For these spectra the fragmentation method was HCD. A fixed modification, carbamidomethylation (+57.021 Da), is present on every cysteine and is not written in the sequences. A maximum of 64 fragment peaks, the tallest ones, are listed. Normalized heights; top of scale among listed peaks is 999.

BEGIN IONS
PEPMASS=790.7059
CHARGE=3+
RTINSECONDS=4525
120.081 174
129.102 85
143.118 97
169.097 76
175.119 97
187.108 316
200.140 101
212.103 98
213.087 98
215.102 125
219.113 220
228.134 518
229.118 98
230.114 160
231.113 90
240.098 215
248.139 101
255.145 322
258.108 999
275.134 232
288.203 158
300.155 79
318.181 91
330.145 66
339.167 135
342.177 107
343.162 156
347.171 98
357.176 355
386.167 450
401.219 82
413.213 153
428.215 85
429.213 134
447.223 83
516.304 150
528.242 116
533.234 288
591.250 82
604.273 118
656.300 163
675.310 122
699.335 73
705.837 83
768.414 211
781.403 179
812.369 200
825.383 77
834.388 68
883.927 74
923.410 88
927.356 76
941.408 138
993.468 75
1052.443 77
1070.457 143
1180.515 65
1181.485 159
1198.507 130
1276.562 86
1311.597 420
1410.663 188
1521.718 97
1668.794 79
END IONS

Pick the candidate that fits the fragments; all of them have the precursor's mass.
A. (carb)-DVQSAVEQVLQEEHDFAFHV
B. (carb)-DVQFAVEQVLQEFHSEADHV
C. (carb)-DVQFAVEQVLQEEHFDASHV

(C)

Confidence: confident, 99%
Peaks accounted for: 120.081 [imm(F)], 200.140 [int(VQ-CO)], 219.113 [int(FA)], 228.134 [int(VQ)], 229.118 [int(VE)], 230.114 [a2], 240.098 [b2-H2O], 255.145 [y2], 258.108 [b2], 300.155 [int(AVE)], 318.181 [int(FAV)], 339.167 [int(VEQ-H2O)], 342.177 [y3], 347.171 [int(QFA)], 357.176 [int(VEQ)], 386.167 [b3], 413.213 [y4], 428.215 [int(AVEQ)], 447.223 [int(FAVE)], 528.242 [y5], 533.234 [b4], 591.250 [y10-NH3++], 604.273 [b5], 656.300 [y11++], 675.310 [y6], 705.837 [y12++], 812.369 [y7], 825.383 [y14-H2O++], 834.388 [y14++], 883.927 [y15++], 941.408 [y8], 1052.443 [y9-H2O], 1070.457 [y9], 1181.485 [y10-NH3], 1198.507 [y10], 1311.597 [y11], 1410.663 [y12]